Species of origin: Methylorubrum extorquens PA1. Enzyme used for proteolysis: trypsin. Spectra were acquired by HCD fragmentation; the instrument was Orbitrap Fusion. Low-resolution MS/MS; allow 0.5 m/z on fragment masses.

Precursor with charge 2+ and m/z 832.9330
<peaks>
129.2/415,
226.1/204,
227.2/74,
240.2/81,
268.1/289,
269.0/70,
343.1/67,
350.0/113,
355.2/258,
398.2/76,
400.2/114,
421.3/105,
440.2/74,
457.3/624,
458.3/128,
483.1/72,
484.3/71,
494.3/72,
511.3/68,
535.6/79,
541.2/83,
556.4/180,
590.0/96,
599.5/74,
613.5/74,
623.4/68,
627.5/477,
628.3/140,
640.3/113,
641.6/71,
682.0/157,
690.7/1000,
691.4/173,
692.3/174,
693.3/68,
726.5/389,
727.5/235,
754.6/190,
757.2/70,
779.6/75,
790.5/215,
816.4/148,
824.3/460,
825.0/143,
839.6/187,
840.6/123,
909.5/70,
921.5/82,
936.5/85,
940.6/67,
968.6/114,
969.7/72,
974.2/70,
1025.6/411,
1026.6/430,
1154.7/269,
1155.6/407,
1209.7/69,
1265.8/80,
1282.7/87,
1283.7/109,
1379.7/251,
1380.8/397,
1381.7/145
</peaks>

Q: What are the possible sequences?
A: [+27.9949]-EKPQEGEIVAVGPGAR - probable, 85%

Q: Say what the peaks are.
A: b2-18 = 268.1, a3 = 355.2, y4 = 400.2, y5-17 = 440.2, y5 = 457.3, y5 13C = 458.3, b4-17 = 494.3, b4 = 511.3, y6 = 556.4, b5-17 = 623.4, y7 = 627.5, y7 13C = 628.3, b5 = 640.3, y14^2 = 690.7, y8 = 726.5, y8 13C = 727.5, y15^2 = 754.6, p-18^2 = 824.3, y9 = 839.6, y9 13C = 840.6, b8-18 = 921.5, y10 = 968.6, y10 13C = 969.7, y11 = 1025.6, y12 = 1154.7, y13 = 1282.7, y14 = 1379.7